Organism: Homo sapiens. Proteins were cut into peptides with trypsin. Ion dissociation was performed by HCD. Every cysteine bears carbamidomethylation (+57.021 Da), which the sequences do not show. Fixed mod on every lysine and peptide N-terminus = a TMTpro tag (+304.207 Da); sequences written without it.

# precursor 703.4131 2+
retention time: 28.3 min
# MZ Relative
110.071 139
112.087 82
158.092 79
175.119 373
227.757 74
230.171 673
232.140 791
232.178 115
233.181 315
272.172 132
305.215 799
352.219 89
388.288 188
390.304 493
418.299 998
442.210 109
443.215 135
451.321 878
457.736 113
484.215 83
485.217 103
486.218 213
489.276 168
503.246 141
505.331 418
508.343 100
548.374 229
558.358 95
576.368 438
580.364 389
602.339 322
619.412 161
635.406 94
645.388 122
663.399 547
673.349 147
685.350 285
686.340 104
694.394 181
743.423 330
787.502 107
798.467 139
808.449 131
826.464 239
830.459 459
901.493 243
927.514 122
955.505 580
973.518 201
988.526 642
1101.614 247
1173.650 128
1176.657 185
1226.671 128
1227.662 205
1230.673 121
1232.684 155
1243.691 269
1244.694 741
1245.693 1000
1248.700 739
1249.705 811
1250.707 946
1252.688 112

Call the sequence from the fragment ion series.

Precursor: m/z 703.4131; charge: 2+; neutral mass: 1404.812 Da.

y series, reading in from the C-terminus, initial value water plus a proton (19.018):
y1 451.321: +432.303 = K(+304.21)
y2 580.364: +129.043 = E
y3 743.423: +163.059 = Y
y4 830.459: +87.036 = S
y5 901.493: +71.034 = A
y6 988.526: +87.033 = S
Step from the final y ion to the whole peptide (MH+): 417.29 = L/I with the terminal +304.21

b ions read from the N-terminal end; the starting point is a proton (1.007):
b1 418.299: +417.292 = L/I with the terminal +304.21
b2 505.331: +87.032 = S
b3 576.368: +71.037 = A
b4 663.399: +87.031 = S
b5 826.464: +163.065 = Y
b6 955.505: +129.041 = E
Remainder from the last b ion to MH+ minus water: 432.30 = K(+304.21)

The peptide matched here is LSASYEK; its mass is calculated as 1404.811 Da. The ladders do not distinguish L from I.

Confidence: firm
Peak labels: y1+ = 451.321, y2+ = 580.364, y3+ = 743.423, y4+ = 830.459, y5+ = 901.493, y6+ = 988.526, b1+ = 418.299, b2+ = 505.331, b3+ = 576.368, b4+ = 663.399, b5+ = 826.464, b6+ = 955.505, b3-H2O+ = 558.358, b4-H2O+ = 645.388, b5-H2O+ = 808.449, a1+ = 390.304, a3+ = 548.374, a4+ = 635.406, a5+ = 798.467, a6+ = 927.514, whole tag = 305.215